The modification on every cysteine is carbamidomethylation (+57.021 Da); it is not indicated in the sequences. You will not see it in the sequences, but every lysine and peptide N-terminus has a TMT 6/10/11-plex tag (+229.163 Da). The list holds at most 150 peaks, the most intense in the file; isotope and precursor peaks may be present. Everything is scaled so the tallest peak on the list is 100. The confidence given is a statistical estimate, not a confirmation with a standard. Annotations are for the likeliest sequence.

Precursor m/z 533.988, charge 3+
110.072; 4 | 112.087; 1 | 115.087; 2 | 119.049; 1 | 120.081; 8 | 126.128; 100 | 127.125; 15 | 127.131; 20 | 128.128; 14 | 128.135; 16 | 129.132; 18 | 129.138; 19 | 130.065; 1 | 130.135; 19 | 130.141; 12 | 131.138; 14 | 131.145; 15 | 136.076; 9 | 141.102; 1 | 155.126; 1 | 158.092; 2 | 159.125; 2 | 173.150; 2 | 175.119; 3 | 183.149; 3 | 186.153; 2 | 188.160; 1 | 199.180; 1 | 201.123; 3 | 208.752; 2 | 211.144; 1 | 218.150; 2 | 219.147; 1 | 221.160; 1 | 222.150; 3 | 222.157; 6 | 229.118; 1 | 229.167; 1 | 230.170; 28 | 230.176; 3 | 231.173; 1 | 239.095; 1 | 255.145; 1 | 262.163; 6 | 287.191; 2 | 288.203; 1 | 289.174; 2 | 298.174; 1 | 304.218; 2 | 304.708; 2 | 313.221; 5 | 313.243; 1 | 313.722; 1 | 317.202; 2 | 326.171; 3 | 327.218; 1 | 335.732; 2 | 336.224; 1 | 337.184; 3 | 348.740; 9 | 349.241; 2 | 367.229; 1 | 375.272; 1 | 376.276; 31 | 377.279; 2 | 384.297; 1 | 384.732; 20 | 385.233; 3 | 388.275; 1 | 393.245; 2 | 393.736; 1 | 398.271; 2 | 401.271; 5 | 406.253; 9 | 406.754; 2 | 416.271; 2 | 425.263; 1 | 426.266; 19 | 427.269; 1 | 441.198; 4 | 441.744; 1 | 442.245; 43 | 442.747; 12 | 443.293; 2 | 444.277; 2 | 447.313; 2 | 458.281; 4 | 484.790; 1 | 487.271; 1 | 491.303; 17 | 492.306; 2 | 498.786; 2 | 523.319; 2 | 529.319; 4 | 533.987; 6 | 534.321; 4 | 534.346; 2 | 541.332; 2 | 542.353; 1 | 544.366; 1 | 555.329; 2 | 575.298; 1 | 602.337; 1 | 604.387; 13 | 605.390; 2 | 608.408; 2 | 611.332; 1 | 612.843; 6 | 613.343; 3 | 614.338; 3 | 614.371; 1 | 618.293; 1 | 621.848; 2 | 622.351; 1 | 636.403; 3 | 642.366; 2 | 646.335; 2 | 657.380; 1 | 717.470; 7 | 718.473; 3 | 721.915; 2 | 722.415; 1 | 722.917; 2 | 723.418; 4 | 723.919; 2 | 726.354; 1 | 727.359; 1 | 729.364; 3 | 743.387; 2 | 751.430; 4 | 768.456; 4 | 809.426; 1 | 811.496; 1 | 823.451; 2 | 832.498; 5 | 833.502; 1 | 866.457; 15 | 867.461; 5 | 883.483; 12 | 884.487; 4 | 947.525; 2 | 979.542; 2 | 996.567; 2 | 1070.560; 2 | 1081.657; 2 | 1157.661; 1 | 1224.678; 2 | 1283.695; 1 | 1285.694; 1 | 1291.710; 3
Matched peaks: 112.087 immonium R-NH3, 126.128 tag reporter, 127.125 tag reporter, 127.131 tag reporter, 128.128 tag reporter, 128.135 tag reporter, 129.132 tag reporter, 129.138 tag reporter, 130.135 tag reporter, 130.141 tag reporter, 131.138 tag reporter, 131.145 tag reporter, 183.149 int. PL-CO, 201.123 int. LD-CO, 211.144 int. PL, 222.150 b2++, 229.118 int. LD, 230.170 whole tag, 231.173 whole tag 13C, 262.163 b3-NH3++, 287.191 b1+, 326.171 int. PLD, 327.218 b4++, 376.276 y1+, 377.279 y1+ 13C, 384.732 b5++, 385.233 b5++ 13C, 426.266 b2-NH3+, 427.269 b2-NH3+ 13C, 441.198 int. PLDD, 442.245 b6++, 442.747 b6++ 13C, 443.293 b2+, 491.303 y2+, 492.306 y2+ 13C, 498.786 b7++, 523.319 b3-NH3+, 533.987 prec+++, 534.321 prec+++ 13C, 555.329 b8++, 604.387 y3+, 605.390 y3+ 13C, 612.843 b9++, 613.343 b9++ 13C, 636.403 b4-NH3+, 657.380 y9++, 717.470 y4+, 718.473 y4+ 13C, 751.430 b5-NH3+, 768.456 b5+, 832.498 y5+, 833.502 y5+ 13C, 866.457 b6-NH3+, 867.461 b6-NH3+ 13C, 883.483 b6+, 884.487 b6+ 13C, 947.525 y6+, 979.542 b7-NH3+, 996.567 b7+, 1157.661 y8+, 1224.678 b9+
Leading candidate: GRPLDDIIDK, probability 99%
Mods: only the fixed ones
Bonds covered: 8 of 9
Protein: Proteasome adapter and scaffold protein ECM29 (ECPAS, Q5VYK3)
Location: 1192-1201
Measured neutral mass: 1598.942 Da
Stretches of unproven order: P3-L4
Probable co-eluting peptide: SVPEVDPAATMPR, 3+, precursor 533.62. Ions: 175.119 y1+, 416.271 b2+, 575.298 y5+, 642.366 b4+, 646.335 y6+, 743.387 y7+

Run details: Taxon: Homo sapiens. Conditions of this sample: run type: fraction series; material: cells; fraction: 3. Protein digestion was performed with trypsin. Recorded with HCD fragmentation (instrument: Q Exactive HF).